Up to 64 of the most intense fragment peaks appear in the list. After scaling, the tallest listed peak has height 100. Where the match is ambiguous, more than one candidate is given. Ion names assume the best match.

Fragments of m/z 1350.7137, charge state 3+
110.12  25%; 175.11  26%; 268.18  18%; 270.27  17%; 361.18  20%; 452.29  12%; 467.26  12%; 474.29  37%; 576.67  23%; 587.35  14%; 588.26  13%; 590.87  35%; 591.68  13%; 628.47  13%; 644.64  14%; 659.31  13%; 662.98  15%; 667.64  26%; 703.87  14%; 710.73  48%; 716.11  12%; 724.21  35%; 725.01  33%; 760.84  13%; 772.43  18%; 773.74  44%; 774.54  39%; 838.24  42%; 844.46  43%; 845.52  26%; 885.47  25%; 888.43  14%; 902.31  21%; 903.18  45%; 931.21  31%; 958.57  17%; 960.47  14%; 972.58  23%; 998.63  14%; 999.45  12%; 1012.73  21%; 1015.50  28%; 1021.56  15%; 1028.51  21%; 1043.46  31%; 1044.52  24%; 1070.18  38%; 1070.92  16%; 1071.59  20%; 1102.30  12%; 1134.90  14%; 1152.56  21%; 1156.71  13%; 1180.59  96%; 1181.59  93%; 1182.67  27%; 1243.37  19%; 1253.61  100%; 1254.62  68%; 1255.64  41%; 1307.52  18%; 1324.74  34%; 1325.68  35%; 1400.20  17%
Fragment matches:
m/z 110.12: imm H
m/z 175.11: y1
m/z 270.27: b2
m/z 361.18: y3
m/z 474.29: y4
m/z 587.35: y5
m/z 590.87: b10^2+
m/z 662.98: y14^2+
m/z 724.21: b13^2+
m/z 772.43: b6
m/z 773.74: b14^2+
m/z 838.24: b15^2+
m/z 844.46: y8
m/z 845.52: y8 isotope
m/z 885.47: b7
m/z 931.21: b17^2+
m/z 972.58: b8
m/z 1012.73: b18^2+
m/z 1028.51: y10
m/z 1043.46: b9
m/z 1044.52: b9 isotope
m/z 1070.18: b19^2+
m/z 1134.90: b20^2+
m/z 1152.56: a10
m/z 1156.71: y12
m/z 1180.59: b10
m/z 1253.61: y13
m/z 1254.62: y13 isotope
m/z 1324.74: y14
m/z 1325.68: y14 isotope
Candidates, best first:
#1 RLNLFQLSAHPGIVQEGYDETDEIAPGAALGSLLLSVR (0.99)
Mods: none; Chemical formula: C180H289N49O57; Theoretical neutral mass: 4049.1222 Da; Precursor error: -0.7 ppm; Source protein: Putative major capsid protein (SPN3US_0075, G5DEG8); Protein positions: 266-303; Organism: Salmonella phage; Observed mass: 4049.119 Da

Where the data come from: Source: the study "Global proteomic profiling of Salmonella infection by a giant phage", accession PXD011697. The sample was obtained from Salmonella phage SPN3US. Sample details: material: cells; medium: M9CA medium with glucose. Enzymatic digestion was performed using trypsin. The experiment used Orbitrap Fusion Lumos as its mass spectrometer. Low-resolution MS/MS; allow 0.5 m/z on fragment masses.